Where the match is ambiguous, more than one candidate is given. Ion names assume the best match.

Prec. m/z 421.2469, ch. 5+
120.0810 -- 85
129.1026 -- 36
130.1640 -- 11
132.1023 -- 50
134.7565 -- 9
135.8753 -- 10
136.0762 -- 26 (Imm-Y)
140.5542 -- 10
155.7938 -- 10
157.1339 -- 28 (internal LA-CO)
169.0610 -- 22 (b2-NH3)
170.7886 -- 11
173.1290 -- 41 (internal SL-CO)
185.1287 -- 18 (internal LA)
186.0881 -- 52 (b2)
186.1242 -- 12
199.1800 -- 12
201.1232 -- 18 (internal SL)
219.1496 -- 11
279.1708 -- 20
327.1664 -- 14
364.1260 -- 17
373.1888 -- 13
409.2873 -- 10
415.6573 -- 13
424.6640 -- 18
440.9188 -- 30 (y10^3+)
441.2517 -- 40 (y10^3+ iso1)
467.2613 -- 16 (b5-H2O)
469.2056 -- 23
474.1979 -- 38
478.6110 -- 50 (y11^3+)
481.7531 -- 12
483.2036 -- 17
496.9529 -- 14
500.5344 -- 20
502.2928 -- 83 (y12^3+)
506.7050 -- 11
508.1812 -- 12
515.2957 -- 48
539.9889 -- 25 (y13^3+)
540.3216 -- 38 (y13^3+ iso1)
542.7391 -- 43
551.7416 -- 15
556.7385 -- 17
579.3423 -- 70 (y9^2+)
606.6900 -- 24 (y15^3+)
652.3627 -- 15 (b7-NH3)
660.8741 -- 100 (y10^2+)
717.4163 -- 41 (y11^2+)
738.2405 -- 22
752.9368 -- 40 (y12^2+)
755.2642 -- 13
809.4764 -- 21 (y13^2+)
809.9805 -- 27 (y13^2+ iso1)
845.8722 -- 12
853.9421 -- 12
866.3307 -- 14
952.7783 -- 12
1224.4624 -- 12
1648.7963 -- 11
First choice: ANVSLLALYKEKKERPRS
How sure: high, 90%
Mods: none | Elemental formula: C93H160N28O27 | Mass error: -1.3 ppm | Matched intensity: 52% | Taxon: Trichoplusia ni | Precursor neutral mass: 2101.198 Da | Specificity: one end was not made by the enzyme | Stretches of unproven order: A1-N2, S4-L5, K10-S18

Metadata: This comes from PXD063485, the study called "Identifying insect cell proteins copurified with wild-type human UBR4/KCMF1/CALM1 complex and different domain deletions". The sample material stems from Trichoplusia ni. Experimental condition: strain: High Five cells; material: purified recombinant human UBR4/KCMF1/CALM1 complex with copurified insect proteins; extract: HisTrap affinity and size-exclusion purification. The peptides come from proteins digested with Asp-N. Mass spectrometer Orbitrap Exploris 480, fragmentation HCD.